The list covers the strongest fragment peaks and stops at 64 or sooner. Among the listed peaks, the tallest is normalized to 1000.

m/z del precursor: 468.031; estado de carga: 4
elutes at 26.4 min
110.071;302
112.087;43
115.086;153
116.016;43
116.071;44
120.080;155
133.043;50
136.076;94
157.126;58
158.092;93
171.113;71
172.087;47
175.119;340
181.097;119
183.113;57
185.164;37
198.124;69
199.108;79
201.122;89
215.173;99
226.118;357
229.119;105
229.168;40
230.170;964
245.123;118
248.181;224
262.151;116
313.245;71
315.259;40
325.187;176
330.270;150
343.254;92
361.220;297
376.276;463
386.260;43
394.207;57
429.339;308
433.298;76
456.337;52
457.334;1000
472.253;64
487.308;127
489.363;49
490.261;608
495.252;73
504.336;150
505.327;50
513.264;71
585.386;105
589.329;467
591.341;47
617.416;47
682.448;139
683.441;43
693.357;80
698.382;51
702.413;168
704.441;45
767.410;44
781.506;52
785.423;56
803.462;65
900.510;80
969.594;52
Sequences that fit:
- K(tmt)VPQVSTPTLVEVSR 95%
Molecular formula: C80[13C]4H146N21[15N]O25 | Explained intensity: 67% | Precursor neutral mass: 1868.095 Da
Annotation: 112.087 = imm. R-NH3, 158.092 = y1-NH3, 171.113 = internal-TP-CO, 175.119 = y1, 181.097 = internal-TP-H2O, 198.124 = internal-PQ-CO, 199.108 = internal-TP, 201.122 = internal-VE-CO, 226.118 = internal-PQ, 229.119 = internal-VE, 229.168 = b2 2+, 230.170 = intact tag, 245.123 = y2-NH3, 262.151 = y2, 325.187 = internal-VPQ, 330.270 = a1, 361.220 = y3, 429.339 = a2, 457.334 = b2, 472.253 = y4-H2O, 490.261 = y4, 513.264 = internal-PQVST, 589.329 = y5, 682.448 = b4, 698.382 = y13-NH3 2+, 702.413 = y6, 781.506 = b5, 803.462 = y7, 900.510 = y8, 969.594 = b7

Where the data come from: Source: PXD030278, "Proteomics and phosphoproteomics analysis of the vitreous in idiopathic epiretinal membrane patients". The sample under study is from Homo sapiens. The digesting enzyme was trypsin. The fragmentation method was HCD, and the measurements were made on Orbitrap Exploris 480.